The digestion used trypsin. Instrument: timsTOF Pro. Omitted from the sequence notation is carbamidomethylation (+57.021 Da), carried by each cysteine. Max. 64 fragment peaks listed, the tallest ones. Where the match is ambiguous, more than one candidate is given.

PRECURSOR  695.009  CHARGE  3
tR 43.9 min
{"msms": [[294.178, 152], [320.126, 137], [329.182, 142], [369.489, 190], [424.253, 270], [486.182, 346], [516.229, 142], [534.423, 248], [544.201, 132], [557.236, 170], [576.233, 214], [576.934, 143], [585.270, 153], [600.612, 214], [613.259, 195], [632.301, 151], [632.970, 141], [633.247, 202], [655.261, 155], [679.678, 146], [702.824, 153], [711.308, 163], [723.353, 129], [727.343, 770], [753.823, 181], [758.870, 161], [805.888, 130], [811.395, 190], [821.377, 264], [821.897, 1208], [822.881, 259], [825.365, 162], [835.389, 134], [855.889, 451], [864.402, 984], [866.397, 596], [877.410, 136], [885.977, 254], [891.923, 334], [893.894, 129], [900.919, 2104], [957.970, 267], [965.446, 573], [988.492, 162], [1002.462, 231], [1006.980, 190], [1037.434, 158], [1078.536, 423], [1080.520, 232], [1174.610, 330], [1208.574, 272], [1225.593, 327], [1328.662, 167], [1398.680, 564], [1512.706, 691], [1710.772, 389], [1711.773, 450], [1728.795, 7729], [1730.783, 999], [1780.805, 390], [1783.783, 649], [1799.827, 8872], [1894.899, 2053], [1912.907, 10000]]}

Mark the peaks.
y_2 (294.178); y_6 (727.343); y_7 (864.402); y_8 (965.446); y_9 (1078.536); y_10 (1225.593); y_13 (1512.706); y_14++ (821.377); y_15 (1728.795); y_16 (1799.827); y_16+++ (600.612); y_17 (1912.907); y_10-NH3 (1208.574); y_15-H2O (1710.772); y_15-NH3 (1711.773); y_15-H2O++ (855.889); y_17-H2O (1894.899); b_5-H2O (424.253); int. GFD (320.126)

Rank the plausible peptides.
{"AVIASEDATFLTHNGFDFK": "99%"}